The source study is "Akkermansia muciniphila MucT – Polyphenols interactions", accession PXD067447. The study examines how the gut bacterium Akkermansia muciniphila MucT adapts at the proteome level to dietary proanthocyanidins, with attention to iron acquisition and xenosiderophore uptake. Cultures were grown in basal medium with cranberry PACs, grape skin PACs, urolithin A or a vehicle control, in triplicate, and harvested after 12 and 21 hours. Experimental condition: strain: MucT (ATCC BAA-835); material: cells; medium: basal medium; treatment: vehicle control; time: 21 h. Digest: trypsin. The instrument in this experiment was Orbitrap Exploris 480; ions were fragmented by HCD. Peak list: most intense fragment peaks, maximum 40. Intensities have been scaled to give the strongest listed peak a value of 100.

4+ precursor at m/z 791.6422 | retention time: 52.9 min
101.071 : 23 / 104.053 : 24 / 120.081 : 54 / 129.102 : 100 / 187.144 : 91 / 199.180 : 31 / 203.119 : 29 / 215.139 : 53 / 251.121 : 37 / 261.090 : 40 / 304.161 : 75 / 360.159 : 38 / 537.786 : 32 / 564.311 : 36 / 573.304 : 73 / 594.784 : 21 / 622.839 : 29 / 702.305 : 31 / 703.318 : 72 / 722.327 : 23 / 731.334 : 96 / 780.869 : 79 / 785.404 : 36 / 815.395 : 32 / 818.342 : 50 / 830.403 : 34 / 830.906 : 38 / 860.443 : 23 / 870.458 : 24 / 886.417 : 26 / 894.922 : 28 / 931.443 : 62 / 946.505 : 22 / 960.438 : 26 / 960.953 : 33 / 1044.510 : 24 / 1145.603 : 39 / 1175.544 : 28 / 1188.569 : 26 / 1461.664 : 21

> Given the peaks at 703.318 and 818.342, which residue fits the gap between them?
The two peaks differ by 115.024; this matches aspartate (D), residue mass 115.027.

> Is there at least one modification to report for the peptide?
None.

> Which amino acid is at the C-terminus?
The residue is arginine (R).

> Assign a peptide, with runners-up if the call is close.
TLFMKPDIQAVMEVVGTDGSIIDHFDER
Chance of being right: 99%

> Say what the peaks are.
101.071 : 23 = imm(Q) / 104.053 : 24 = imm(M) / 120.081 : 54 = imm(F) / 129.102 : 100 = ? / 187.144 : 91 = a2 / 199.180 : 31 = ? / 203.119 : 29 = ? / 215.139 : 53 = b2 / 251.121 : 37 = ? / 261.090 : 40 = internal-ME / 304.161 : 75 = y2 / 360.159 : 38 = internal-VME / 537.786 : 32 = b9^2 / 564.311 : 36 = ? / 573.304 : 73 = b10^2 / 594.784 : 21 = y10^2 / 622.839 : 29 = b11^2 / 702.305 : 31 = ? / 703.318 : 72 = y5 / 722.327 : 23 = y13-H2O^2 / 731.334 : 96 = y13^2 / 780.869 : 79 = y14^2 / 785.404 : 36 = ? / 815.395 : 32 = ? / 818.342 : 50 = y6 / 830.403 : 34 = y15^2 / 830.906 : 38 = y15^2 isotope / 860.443 : 23 = ? / 870.458 : 24 = ? / 886.417 : 26 = y16-NH3^2 / 894.922 : 28 = y16^2 / 931.443 : 62 = ? / 946.505 : 22 = b8 / 960.438 : 26 = y17^2 / 960.953 : 33 = ? / 1044.510 : 24 = y8 / 1145.603 : 39 = b10 / 1175.544 : 28 = ? / 1188.569 : 26 = y10 / 1461.664 : 21 = y13

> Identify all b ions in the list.
b2, b8, b9, b10 and b11.

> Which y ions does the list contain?
y2, y5, y6, y8, y10, y13, y14, y15, y16 and y17.